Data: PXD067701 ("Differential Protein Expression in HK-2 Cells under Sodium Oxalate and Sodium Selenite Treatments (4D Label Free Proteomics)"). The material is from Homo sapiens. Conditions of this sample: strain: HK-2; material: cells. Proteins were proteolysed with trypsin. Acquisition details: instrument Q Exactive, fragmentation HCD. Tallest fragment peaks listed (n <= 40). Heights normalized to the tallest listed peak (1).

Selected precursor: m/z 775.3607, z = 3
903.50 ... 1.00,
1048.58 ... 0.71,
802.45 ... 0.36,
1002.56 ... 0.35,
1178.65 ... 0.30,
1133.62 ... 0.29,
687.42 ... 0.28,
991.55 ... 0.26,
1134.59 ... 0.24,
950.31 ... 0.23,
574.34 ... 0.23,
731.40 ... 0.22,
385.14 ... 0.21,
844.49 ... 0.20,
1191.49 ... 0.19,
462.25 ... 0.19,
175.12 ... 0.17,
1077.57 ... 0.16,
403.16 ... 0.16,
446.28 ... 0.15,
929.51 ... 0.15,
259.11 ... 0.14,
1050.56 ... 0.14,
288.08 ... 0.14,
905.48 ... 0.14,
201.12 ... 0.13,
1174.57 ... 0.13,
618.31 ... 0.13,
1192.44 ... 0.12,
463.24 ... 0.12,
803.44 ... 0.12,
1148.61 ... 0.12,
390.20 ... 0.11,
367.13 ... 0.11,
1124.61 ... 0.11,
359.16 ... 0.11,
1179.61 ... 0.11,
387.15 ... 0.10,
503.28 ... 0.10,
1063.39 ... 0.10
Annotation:
m/z 175.12: y1
m/z 446.28: y4
m/z 574.34: y5
m/z 687.42: y6
m/z 802.45: y7
m/z 903.50: y8
m/z 1002.56: y9
m/z 1133.62: y10
m/z 950.31: b9
m/z 1063.39: b10
m/z 259.11: a3
Candidate sequences:
* DNGDVCQDCIQMVTDIQTAVR	probable
Mods: none
Calculated monoisotopic mass: 2323.0243 Da
Error: +15.5 ppm
Protein match: Prosaposin (PSAP, P07602)
Organism: Homo sapiens
Measured neutral mass: 2323.060 Da